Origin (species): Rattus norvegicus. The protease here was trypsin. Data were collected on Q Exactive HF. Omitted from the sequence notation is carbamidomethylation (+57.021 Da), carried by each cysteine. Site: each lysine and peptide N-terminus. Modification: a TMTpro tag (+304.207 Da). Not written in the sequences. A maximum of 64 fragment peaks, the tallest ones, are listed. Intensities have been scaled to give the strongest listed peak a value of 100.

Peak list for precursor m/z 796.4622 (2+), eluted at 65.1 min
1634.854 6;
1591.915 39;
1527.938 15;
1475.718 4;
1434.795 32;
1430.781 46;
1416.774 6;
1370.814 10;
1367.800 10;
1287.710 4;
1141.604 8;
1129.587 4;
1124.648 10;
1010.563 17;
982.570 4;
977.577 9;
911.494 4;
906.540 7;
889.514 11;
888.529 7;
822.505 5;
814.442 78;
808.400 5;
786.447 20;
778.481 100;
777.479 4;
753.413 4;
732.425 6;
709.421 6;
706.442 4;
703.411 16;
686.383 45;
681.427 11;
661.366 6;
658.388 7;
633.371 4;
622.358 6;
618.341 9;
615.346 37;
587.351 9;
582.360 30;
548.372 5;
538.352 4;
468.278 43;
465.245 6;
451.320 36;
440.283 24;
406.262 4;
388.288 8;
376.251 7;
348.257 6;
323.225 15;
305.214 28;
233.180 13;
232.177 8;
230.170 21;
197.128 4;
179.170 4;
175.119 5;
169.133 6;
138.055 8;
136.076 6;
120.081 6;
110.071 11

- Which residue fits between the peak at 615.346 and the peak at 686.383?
  The gap amounts to 71.037; the matching residue is alanine (A) at residue mass 71.037.

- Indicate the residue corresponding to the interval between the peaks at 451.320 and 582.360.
  Gap 131.040: methionine (M), residue mass 131.040.

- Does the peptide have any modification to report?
  No, none.

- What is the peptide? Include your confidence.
  YFAQPVMK - 99%

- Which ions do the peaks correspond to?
  120.081,immonium F
136.076,immonium Y
169.133,int(PV-CO)
197.128,int(PV)
305.214,cleaved tag
440.283,a1
451.320,y1
468.278,b1
582.360,y2
587.351,a2
615.346,b2
658.388,a3
681.427,y3
686.383,b3
778.481,y4
786.447,a4
814.442,b4
889.514,y5-NH3
906.540,y5
911.494,b5
977.577,y6
982.570,a6
1010.563,b6
1124.648,y7
1141.604,b7
1591.915,parent

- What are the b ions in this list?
  b1, b2, b3, b4, b5, b6 and b7.

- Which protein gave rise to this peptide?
  Regulatory associated protein of MTOR, complex 1 (Rptor, D3ZDU2), residues 984 to 991.

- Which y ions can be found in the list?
  y1, y2, y3, y4, y5, y6 and y7.

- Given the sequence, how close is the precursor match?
  By calculation the m/z is 796.4617, which means an error of +0.6 ppm.